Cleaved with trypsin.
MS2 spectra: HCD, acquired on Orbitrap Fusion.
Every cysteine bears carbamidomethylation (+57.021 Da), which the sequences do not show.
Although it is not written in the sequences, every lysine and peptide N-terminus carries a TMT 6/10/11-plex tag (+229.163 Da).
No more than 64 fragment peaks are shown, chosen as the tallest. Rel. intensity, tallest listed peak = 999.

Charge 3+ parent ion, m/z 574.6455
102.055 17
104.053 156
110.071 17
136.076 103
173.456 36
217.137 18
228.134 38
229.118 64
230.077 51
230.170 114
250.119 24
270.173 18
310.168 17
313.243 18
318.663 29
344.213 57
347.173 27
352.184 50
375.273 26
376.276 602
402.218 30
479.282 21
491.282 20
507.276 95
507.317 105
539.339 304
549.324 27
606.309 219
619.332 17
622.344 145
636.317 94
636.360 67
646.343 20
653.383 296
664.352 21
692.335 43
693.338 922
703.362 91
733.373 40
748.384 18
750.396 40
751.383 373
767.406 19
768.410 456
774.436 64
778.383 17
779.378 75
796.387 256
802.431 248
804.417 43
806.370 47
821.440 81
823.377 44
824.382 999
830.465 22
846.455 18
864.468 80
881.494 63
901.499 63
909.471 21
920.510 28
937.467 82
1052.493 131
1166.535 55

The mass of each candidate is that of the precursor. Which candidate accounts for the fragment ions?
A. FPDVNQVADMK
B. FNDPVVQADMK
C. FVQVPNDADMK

B. Per candidate, the matched b and y ions number 5 for A, 10 for B and 3 for C.

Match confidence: probable, 85%
Explained peaks:
376.276 y(1)
507.317 y(2)
622.344 y(3)
821.440 y(5)
920.510 y(6)
491.282 b(2)
606.309 b(3)
703.362 b(4)
802.431 b(5)
901.499 b(6)
804.417 y(5)-NH3
402.218 y(5)-H2O^2
664.352 y(10)-H2O^2
774.436 a(5)
104.053 immonium M
230.170 intact tag